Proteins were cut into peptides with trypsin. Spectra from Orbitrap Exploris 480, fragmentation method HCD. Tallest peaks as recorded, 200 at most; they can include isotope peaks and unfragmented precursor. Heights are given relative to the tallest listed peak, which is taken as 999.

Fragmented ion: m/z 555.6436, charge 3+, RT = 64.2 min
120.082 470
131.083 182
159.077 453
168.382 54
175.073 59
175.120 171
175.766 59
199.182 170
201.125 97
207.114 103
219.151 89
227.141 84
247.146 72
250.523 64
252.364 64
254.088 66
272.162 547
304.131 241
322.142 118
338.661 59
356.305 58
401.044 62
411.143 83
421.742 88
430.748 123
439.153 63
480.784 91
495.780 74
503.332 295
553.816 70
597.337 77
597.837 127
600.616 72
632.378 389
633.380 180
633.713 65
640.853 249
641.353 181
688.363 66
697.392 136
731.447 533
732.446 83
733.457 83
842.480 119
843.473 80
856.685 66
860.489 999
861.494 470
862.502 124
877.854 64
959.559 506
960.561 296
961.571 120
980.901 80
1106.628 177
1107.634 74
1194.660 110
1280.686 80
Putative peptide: TGLLSSFVEVESIKR
Reliability: confident, 99%
PTMs: none
Theoretical neutral mass: 1663.9145 Da
Precursor error: -3.3 ppm
Share of listed intensity explained: 80%
Cleavages seen: 11 of 14
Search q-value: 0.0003
Cleavage: one end was not made by the enzyme
Residues whose order the peaks leave open: T1-G2, S12-K14
Matched peaks: y7 860.489 | b3 272.162 | y6 731.447 | y8 959.559 | Imm-F 120.082 | y7+i 861.494 | b2 159.077 | y5 632.378 | y8+i 960.561 | y4 503.332 | y11^2 640.853 | SSF-H2O internal 304.131 | a2 131.083 | y11^2+i 641.353 | y5+i 633.380 | y9 1106.628 | y1 175.120 | y12^2 697.392 | y7+2i 862.502 | y7^2 430.748 | y8+2i 961.571 | y7-H2O 842.480 | SSF internal 322.142 | LS internal 201.125 | FV-CO internal 219.151 | y7-H2O^2 421.742 | y6+i 732.446 | y11 1280.686 | y10^2 597.337 | y9+i 1107.634 | FV internal 247.146 | y9^2 553.816 | SS internal 175.073